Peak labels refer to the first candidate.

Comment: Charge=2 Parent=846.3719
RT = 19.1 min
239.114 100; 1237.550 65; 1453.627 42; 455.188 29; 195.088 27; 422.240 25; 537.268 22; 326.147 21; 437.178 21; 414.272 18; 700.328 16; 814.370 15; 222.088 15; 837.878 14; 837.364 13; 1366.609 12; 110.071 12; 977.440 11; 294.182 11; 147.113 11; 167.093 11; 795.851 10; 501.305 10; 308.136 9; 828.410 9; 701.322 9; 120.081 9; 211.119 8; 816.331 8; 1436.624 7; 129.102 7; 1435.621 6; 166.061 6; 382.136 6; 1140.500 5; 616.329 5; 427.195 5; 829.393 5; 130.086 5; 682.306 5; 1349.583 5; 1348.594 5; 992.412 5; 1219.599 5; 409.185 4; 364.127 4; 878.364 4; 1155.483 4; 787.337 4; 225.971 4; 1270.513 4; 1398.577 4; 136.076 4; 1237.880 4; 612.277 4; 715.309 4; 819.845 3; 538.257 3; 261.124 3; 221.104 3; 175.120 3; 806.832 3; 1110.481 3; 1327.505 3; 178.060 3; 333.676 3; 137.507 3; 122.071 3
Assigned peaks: b(2) at 239.114; y(10) at 1237.550; y(12) at 1453.627; b(4) at 455.188; y(4) at 422.240; y(5) at 537.268; b(3) at 326.147; b(4)-18 at 437.178; y(6) at 700.328; y(7) at 814.370; precursor-18(2+) at 837.364; y(11) at 1366.609; immonium H at 110.071; y(8) at 977.440; y(2) at 294.182; y(1) at 147.113; y(13)(2+) at 795.851; b(3)-18 at 308.136; immonium F at 120.081; a(2) at 211.119; y(12)-17 at 1436.624; y(1)-18 at 129.102; y(12)-18 at 1435.621; y(9) at 1140.500; a(4) at 427.195; y(1)-17 at 130.086; y(11)-17 at 1349.583; y(11)-18 at 1348.594; b(8) at 992.412; b(7) at 878.364; b(9) at 1155.483; y(13)-17(2+) at 787.337; b(10) at 1270.513; b(12) at 1398.577; immonium Y at 136.076; b(6) at 715.309; internal PY at 261.124; b(2)-18 at 221.104; b(11) at 1327.505
Proposed peptide: THSEPYYNYDGAFK - very high, 99%
Mods: none; Intensity explained: 74%; Cleavages seen: 13 of 13

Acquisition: The analysed material came from Scophthalmus maximus. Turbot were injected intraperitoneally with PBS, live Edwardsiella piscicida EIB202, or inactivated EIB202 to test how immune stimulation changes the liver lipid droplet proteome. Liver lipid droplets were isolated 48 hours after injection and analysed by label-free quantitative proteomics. Cleaved with trypsin. The fragmentation method was HCD, and the measurements were made on Q Exactive HF.